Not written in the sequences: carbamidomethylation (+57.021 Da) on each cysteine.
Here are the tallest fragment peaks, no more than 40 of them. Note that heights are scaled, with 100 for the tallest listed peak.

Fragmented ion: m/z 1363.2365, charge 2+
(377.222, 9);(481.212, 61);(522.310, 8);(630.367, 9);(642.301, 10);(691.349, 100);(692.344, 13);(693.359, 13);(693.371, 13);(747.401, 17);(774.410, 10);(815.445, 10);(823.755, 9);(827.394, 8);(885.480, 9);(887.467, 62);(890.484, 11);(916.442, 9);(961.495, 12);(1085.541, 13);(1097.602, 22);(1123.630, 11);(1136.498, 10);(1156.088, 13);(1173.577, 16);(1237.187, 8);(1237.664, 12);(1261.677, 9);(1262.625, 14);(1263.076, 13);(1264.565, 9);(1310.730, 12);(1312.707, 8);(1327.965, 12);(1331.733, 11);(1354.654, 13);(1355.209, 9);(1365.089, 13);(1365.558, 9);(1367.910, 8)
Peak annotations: 377.22 b3, 481.21 y4, 691.35 y6, 747.40 b6, 887.47 y8, 961.50 b8, 1097.60 y10, 1237.19 b23++, 1310.73 y12
Best candidate: KFTQEIDVGQIGVNVPIPVPLPMFS - high, 90%
Molecular formula: C127H201N29O35S | Share of listed intensity explained: 47% | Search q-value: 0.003 | Order not shown by the fragments: K1-T3, Q4-I6, D7-V8, G9-V13, N14-V15, P16-I17, P18-V19, P20-L21, P22-M23, F24-S25

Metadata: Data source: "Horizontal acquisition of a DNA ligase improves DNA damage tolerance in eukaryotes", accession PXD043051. The analysed material came from Adineta vaga. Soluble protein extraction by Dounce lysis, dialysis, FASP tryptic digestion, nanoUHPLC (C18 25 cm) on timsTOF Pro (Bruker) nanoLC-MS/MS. Sample details: material: whole animal soluble protein extract. Cleavage enzyme: trypsin. Spectra from timsTOF Pro.